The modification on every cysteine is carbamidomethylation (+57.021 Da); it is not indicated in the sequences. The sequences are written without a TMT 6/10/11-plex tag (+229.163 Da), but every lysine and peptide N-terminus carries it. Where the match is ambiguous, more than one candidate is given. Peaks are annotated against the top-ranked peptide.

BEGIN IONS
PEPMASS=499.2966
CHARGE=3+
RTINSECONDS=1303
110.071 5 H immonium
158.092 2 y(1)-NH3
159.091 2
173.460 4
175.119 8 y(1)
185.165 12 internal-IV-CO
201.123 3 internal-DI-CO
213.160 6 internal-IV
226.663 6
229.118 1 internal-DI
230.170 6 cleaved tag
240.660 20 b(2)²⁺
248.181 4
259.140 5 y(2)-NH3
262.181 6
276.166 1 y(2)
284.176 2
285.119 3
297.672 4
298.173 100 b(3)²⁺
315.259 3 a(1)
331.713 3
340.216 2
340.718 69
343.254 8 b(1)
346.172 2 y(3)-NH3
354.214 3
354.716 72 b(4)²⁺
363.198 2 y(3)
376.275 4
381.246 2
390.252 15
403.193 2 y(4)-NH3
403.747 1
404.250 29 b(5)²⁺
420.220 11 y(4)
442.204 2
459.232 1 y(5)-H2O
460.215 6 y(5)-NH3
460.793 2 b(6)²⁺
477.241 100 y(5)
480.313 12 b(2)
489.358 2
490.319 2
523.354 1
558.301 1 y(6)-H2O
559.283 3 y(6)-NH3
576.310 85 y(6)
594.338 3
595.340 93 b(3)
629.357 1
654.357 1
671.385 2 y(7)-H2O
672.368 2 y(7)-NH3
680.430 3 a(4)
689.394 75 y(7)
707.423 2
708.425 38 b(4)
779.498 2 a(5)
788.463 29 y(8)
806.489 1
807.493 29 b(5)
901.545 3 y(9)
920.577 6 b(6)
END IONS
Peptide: IHDIVLVGGSTR 55% / IHDLVLVGGSTR 45%
Neutral mass: 1494.868 Da

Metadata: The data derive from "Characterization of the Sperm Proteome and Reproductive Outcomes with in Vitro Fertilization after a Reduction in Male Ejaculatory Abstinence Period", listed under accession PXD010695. Sampled organism(s): Homo sapiens. Recorded for this sample: material: sperm from semen; clinical group: normal. Cleaved with trypsin. MS/MS on Orbitrap Fusion, fragmentation by HCD.